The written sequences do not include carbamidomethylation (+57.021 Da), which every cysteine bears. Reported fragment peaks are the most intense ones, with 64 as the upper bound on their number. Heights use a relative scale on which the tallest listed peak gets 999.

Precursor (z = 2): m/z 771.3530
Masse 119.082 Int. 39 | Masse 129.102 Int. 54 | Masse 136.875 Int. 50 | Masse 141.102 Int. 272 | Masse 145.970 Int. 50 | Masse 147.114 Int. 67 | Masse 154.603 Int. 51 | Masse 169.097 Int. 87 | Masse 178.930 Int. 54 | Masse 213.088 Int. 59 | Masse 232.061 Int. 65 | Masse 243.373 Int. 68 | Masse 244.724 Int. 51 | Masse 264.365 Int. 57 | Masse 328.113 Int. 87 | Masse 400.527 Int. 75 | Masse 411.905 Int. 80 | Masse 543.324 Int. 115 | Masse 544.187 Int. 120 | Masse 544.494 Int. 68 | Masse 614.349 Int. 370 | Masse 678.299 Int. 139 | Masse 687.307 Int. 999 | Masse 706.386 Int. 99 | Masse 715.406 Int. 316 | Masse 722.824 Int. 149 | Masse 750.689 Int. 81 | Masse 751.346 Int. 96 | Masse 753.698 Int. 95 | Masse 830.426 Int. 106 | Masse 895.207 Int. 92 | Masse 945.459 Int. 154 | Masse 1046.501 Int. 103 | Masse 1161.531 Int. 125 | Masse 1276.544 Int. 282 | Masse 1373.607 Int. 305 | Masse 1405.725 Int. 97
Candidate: PAPDDTDDTPQELK
Est. probability: 0.99
Modified residues: none
Chemical formula: C64H100N16O28
Calculated mass: 1540.6893 Da
Matched intensity: 73%
Measured neutral mass: 1540.691 Da
Order taken from the database: P10-L13
Peak labels: 147.114 is y1 | 614.349 is y5 | 715.406 is y6 | 830.426 is y7 | 945.459 is y8 | 1046.501 is y9 | 1161.531 is y10 | 1276.544 is y11 | 1373.607 is y12 | 687.307 is y12(2+) | 722.824 is y13(2+) | 169.097 is b2 | 129.102 is y1-H2O | 678.299 is y12-H2O(2+) | 141.102 is a2 | 213.088 is internal-PD | 328.113 is internal-PDD | 544.187 is internal-PDDTD

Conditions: The sample was prepared from Homo sapiens. MS/MS fragmentation: HCD.